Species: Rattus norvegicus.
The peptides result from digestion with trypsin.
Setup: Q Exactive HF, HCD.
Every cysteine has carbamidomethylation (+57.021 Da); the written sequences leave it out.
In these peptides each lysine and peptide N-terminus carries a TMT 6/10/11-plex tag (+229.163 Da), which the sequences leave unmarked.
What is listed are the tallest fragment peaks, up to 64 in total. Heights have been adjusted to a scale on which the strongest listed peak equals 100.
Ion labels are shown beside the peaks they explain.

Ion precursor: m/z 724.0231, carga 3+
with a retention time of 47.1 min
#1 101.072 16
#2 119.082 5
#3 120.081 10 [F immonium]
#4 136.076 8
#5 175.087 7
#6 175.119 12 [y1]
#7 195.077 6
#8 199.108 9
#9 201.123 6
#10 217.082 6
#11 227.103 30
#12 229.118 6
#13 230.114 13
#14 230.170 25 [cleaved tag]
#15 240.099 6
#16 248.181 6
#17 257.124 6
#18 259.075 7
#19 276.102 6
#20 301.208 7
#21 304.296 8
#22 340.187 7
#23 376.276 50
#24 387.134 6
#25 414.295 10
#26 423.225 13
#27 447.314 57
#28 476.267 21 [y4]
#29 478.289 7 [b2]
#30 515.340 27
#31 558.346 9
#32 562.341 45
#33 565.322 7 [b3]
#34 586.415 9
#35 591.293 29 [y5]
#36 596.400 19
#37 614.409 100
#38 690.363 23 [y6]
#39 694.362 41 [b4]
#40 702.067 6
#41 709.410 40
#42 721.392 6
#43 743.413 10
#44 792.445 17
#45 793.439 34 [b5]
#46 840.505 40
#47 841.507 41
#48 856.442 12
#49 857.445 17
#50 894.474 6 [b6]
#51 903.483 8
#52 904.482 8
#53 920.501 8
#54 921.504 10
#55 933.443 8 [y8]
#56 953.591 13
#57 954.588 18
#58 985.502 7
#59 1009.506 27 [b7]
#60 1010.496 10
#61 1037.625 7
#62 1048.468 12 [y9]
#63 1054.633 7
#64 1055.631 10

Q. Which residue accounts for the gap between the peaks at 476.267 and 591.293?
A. The difference is 115.026, which corresponds to asparagine (N) with deamidation, residue mass 115.027.

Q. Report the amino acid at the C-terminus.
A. Residue: arginine (R).

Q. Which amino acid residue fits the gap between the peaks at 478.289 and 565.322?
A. Here the gap is 87.033, a match for serine (S) with its residue mass of 87.032.

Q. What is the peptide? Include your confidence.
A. TFSEVTDLDNEVN[+0.9840]GMLR
Confidence: near certain
Close rivals: none